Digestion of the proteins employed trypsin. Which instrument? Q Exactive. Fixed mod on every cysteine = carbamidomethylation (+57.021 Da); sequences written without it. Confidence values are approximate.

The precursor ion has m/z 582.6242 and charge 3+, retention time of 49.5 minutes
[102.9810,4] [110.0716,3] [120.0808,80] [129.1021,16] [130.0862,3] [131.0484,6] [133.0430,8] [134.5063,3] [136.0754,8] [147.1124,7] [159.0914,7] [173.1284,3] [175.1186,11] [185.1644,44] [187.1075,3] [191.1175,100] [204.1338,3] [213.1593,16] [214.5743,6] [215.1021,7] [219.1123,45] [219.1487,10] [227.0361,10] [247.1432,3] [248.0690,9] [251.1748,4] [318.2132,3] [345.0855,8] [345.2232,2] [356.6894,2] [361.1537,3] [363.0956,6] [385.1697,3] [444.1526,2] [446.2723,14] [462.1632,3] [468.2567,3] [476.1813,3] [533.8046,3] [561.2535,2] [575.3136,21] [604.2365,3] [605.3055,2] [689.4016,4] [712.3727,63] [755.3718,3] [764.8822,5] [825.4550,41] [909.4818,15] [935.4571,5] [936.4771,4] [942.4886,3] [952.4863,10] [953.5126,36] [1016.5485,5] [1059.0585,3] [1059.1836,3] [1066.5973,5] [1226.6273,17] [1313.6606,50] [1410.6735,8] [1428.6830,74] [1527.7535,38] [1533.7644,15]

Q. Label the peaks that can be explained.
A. y1 +R 175.1186; y2 +K(+42.01) 345.2232; y3 +T 446.2723; y4 +E 575.3136; y5 +H 712.3727; y5++ 356.6894; y6 +L 825.4550; y7 +Q 953.5126; y8 +L 1066.5973; y8++ 533.8046; y9 +C 1226.6273; y10 +S 1313.6606; y11 +D 1428.6830; y12 +V 1527.7535; b2 +AF 219.1123; y7-H2O++ 468.2567; y9-NH3++ 605.3055; y11-H2O 1410.6735; y12-H2O++ 755.3718; a2 191.1175; internal VD-CO 187.1075; internal VD 215.1021; internal FV-CO 219.1487; internal FV 247.1432; internal SC 248.0690; internal DSC-H2O 345.0855; internal SCL 361.1537; internal DSC 363.0956; internal VDSC 462.1632; internal DSCL 476.1813; H immonium 110.0716; F immonium 120.0808; C(cam) immonium 133.0430

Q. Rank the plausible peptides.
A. AFVDSCLQLHETK(+42.01)R
Confidence in the match: 99%
Other contenders: none